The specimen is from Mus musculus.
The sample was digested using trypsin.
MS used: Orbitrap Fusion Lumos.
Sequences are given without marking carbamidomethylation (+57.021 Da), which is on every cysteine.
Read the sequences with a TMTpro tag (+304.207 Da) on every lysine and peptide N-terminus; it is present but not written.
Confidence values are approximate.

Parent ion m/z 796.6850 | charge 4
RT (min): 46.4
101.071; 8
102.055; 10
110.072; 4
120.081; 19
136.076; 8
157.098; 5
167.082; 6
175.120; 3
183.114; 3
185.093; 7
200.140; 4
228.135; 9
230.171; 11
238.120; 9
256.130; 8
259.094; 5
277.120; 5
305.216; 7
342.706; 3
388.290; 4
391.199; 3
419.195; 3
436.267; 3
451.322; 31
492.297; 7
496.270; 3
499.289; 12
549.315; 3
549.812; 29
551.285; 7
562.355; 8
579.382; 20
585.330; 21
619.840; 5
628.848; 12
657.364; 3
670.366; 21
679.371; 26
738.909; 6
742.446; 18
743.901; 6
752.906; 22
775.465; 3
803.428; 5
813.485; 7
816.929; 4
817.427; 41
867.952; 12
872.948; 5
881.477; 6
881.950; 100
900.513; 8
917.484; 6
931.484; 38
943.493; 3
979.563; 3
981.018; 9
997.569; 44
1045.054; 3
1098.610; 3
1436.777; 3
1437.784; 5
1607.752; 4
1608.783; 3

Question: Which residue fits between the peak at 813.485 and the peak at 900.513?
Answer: Taking the difference yields 87.028, in agreement with serine (S), residue mass 87.032.

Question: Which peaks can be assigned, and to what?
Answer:
101.07 immonium Q
102.06 immonium E
120.08 immonium F
136.08 immonium Y
238.12 int PSA-H2O
256.13 int PSA
305.22 whole tag
419.20 int PSAY
451.32 y1
492.30 b3(2+)
499.29 y6(2+)
549.32 b4(2+)
551.29 b2
562.36 y2-NH3
579.38 y2
619.84 b6-NH3(2+)
670.37 b7-NH3(2+)
742.45 y3
743.90 b8-NH3(2+)
813.49 y4
816.93 b9(2+)
872.95 b10-NH3(2+)
900.51 y5
979.56 y6-H2O
997.57 y6

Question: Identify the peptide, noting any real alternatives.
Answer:
1. MDKNASTFEEVVQVPSAYQK (prob. 99%)

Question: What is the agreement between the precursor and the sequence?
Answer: A theoretical m/z of 796.6849 puts the error at +0.2 ppm.

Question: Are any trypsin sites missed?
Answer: Count: 1. Location: after K3.

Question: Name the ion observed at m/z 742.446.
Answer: m/z 742.446 corresponds to y3, i.e. the last 3 residues (YQK), charge 1+.